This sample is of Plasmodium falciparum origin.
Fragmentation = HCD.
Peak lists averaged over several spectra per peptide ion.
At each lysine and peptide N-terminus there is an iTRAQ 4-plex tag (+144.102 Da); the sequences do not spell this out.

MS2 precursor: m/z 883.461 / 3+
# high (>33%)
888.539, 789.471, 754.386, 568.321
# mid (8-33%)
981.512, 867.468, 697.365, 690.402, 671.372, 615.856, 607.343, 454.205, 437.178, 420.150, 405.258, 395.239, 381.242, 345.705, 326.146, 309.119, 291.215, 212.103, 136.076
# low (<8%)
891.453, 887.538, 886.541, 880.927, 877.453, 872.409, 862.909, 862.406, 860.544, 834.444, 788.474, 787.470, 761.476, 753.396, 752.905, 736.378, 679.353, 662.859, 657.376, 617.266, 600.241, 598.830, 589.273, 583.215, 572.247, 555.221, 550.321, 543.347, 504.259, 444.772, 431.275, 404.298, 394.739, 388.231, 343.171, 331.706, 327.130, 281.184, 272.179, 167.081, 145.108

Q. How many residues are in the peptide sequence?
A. 19 amino acid residues.

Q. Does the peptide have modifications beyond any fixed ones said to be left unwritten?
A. Modifications to report: none.

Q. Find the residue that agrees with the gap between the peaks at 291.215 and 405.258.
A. It works out to 114.043, which fits asparagine (N) (residue mass 114.043).

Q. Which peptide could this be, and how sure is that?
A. KGSEVVPNNQYYNLGEYNK
Chance of being right: 0.99

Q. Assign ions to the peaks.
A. 136.076 [Imm-Y], 145.108 [tag ion], 212.103 [int(PN)], 272.179 [b3-H2O++], 281.184 [b3++], 291.215 [y1], 326.146 [int(PNN)], 327.130 [int(YY)], 345.705 [b4++], 388.231 [y2-NH3], 395.239 [b5++], 405.258 [y2], 444.772 [b6++], 454.205 [int(PNNQ)], 543.347 [b3-H2O], 550.321 [b8++], 568.321 [y3], 598.830 [b9-NH3++], 607.343 [b9++], 617.266 [int(PNNQY)], 662.859 [b10-NH3++], 671.372 [b10++], 679.353 [y4-H2O], 690.402 [b4], 697.365 [y4], 736.378 [y5-H2O], 752.905 [b11++], 753.396 [b11++ isotope], 754.386 [y5], 761.476 [a5], 789.471 [b5], 860.544 [a6], 867.468 [y6], 872.409 [y13-NH3++], 877.453 [precursor-H2O+++], 880.927 [y13++], 888.539 [b6], 891.453 [b13++], 981.512 [y7]